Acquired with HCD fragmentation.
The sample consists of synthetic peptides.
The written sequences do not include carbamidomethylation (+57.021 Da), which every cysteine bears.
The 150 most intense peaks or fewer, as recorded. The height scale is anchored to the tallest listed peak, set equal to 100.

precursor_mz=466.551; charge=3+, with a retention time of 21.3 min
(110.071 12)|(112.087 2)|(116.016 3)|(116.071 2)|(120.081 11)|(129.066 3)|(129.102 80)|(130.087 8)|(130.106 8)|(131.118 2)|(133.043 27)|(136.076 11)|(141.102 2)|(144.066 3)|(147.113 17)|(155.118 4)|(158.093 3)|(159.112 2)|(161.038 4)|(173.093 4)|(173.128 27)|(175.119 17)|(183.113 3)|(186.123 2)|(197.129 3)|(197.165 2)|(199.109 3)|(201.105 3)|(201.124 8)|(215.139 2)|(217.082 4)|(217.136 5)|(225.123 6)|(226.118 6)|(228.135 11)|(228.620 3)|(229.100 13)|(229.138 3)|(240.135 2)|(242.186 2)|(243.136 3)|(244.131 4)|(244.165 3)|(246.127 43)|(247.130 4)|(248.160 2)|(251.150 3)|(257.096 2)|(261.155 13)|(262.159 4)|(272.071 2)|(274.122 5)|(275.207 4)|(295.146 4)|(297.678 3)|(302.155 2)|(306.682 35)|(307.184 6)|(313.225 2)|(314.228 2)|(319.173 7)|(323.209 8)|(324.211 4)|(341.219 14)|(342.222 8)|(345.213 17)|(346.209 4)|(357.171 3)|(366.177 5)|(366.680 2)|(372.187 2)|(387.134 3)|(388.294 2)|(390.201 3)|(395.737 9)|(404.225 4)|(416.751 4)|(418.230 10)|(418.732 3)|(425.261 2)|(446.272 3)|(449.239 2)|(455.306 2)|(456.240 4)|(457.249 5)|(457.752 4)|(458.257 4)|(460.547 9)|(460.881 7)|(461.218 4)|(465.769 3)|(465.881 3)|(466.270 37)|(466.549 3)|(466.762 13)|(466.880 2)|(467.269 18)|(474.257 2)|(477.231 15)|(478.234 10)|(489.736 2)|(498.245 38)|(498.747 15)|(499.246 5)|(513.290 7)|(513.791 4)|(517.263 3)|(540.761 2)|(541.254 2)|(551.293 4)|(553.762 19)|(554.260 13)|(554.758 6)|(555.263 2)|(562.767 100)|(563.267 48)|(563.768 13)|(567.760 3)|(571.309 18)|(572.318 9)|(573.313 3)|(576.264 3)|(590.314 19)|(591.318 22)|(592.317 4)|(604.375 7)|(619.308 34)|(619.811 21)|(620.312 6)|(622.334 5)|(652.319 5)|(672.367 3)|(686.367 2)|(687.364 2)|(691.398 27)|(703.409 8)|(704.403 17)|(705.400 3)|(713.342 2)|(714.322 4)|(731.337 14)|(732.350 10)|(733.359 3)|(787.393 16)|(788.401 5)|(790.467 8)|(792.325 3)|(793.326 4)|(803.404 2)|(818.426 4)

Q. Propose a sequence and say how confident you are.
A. CLECGRAFTQR
Conf.: confident
Other possibilities: -

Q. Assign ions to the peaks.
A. 112.087 (R-NH3 immonium), 120.081 (F immonium), 133.043 (a1+), 158.093 (y1-NH3+), 175.119 (y1+), 246.127 (a2+), 247.130 (a2+ isotope), 274.122 (b2+), 404.225 (y3+), 418.230 (y7++), 418.732 (y7++ isotope), 460.547 (precursor-H2O+++), 460.881 (precursor-H2O+++ isotope), 461.218 (precursor-H2O+++ 2nd isotope), 466.549 (precursor+++), 466.880 (precursor+++ isotope), 489.736 (y8-NH3++), 498.245 (y8++), 498.747 (y8++ isotope), 499.246 (y8++ 2nd isotope), 551.293 (y4+), 553.762 (y9-H2O++), 554.260 (y9-H2O++ isotope), 554.758 (y9-H2O++ 2nd isotope), 555.263 (y9-H2O++ 3rd isotope), 562.767 (y9++), 563.267 (y9++ isotope), 563.768 (y9++ 2nd isotope), 619.308 (y10++), 619.811 (y10++ isotope), 620.312 (y10++ 2nd isotope), 622.334 (y5+), 818.426 (y7-NH3+)

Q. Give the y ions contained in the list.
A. y1, y3, y4, y5, y7, y8, y9 and y10.

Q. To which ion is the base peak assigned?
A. mz=562.767; ion=y9++; description=the last 9 residues (ECGRAFTQR), charge 2+

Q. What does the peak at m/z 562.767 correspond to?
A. At m/z 562.767: y9++, corresponding to the last 9 residues (ECGRAFTQR), charge 2+.